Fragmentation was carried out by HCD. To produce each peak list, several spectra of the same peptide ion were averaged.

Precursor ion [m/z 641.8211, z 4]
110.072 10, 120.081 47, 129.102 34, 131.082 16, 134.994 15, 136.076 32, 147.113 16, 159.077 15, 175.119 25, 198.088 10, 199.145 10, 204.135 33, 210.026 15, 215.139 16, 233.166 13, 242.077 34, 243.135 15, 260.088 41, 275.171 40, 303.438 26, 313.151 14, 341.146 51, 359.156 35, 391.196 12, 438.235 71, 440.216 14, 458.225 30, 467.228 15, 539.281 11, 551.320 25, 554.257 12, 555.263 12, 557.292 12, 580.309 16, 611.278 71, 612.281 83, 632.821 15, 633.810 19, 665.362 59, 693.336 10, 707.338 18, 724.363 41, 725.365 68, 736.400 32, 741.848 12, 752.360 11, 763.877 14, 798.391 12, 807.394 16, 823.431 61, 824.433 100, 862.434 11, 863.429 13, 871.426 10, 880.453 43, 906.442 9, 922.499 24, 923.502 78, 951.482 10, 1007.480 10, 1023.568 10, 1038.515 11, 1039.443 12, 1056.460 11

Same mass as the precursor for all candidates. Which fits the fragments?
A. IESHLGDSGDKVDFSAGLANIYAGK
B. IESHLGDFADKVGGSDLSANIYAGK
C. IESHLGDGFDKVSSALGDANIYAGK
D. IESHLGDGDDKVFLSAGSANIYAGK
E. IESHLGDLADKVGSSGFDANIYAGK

D: IESHLGDGDDKVFLSAGSANIYAGK. Counting the matched b and y ions gives 13 for A, 14 for B, 14 for C, 21 for D and 13 for E.

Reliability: confident
Matched peaks: 110.072 -> immonium H | 120.081 -> immonium F | 129.102 -> y1-H2O | 131.082 -> int. SA-CO | 136.076 -> immonium Y | 147.113 -> y1 | 159.077 -> int. SA | 204.135 -> y2 | 215.139 -> a2 | 243.135 -> b2 | 275.171 -> y3 | 359.156 -> int. DDK | 391.196 -> int. NIY | 438.235 -> y4 | 458.225 -> int. DDKV | 467.228 -> b4 | 551.320 -> y5 | 580.309 -> b5 | 665.362 -> y6 | 707.338 -> b13(2+) | 724.363 -> a7 | 736.400 -> y7 | 752.360 -> b7 | 763.877 -> b14(2+) | 798.391 -> b15-H2O(2+) | 807.394 -> b15(2+) | 823.431 -> y8 | 863.429 -> y9-NH3 | 871.426 -> b17(2+) | 880.453 -> y9 | 951.482 -> y10 | 1007.480 -> b20(2+) | 1038.515 -> y11 | 1039.443 -> b10